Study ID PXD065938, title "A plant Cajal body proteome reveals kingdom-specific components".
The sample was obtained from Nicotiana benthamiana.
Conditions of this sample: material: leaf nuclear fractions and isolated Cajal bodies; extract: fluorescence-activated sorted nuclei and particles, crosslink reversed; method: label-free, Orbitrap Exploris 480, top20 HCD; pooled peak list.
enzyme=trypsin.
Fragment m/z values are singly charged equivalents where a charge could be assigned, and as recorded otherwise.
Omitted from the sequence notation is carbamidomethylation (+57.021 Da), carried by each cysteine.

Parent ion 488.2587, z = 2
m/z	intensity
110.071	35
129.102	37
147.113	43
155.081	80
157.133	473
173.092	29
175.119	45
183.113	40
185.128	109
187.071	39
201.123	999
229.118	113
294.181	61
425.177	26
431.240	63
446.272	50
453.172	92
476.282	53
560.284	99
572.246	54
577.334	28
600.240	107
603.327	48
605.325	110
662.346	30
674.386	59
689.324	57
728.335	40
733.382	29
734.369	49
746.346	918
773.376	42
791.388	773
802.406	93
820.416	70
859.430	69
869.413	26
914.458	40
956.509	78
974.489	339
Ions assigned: 175.12 -> y1 +R, 476.28 -> y4 +TIS, 605.33 -> y5 +E, 734.37 -> y6 +E, 791.39 -> y7 +G, 185.13 -> b2 +AI, 773.38 -> y7-18, 157.13 -> a2
Best hit: AIGEETISR
Estimated confidence: very strong
Modifications: none
Formula: C40H70N12O16
Theoretical neutral mass: 974.5033 Da
Matched intensity: 30%
Bonds covered: 5 of 8
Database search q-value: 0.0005
Precursor neutral mass: 974.503 Da